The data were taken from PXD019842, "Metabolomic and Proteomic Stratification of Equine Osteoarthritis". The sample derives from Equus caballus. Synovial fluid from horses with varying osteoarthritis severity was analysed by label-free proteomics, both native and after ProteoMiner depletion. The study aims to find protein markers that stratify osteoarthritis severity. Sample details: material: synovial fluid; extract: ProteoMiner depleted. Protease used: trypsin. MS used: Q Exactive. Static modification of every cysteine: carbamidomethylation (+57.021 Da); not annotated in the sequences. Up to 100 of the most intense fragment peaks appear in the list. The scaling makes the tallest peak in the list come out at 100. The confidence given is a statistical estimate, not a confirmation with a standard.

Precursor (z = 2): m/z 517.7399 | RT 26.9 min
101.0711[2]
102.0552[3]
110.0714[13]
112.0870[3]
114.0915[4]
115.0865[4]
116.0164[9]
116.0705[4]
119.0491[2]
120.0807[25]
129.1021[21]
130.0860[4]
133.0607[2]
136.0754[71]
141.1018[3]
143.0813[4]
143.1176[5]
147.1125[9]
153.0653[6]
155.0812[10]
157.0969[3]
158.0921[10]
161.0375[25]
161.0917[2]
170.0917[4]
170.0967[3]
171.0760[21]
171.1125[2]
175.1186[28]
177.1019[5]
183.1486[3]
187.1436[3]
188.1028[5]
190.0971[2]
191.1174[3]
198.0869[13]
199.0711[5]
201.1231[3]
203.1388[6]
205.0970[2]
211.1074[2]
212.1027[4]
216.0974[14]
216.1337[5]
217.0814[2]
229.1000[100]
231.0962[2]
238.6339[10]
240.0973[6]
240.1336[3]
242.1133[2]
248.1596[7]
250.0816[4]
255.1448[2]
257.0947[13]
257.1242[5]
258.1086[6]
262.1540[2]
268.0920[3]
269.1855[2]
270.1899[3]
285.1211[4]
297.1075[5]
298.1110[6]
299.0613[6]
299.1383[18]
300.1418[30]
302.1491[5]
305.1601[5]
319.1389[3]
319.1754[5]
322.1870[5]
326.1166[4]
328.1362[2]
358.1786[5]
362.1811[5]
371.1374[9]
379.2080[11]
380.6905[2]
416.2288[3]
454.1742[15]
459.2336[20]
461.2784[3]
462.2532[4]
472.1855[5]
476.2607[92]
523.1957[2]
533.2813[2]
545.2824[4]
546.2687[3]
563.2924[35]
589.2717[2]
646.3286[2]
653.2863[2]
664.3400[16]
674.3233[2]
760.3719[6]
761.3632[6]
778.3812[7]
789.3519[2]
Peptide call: unknown
Precursor neutral mass: 1033.465 Da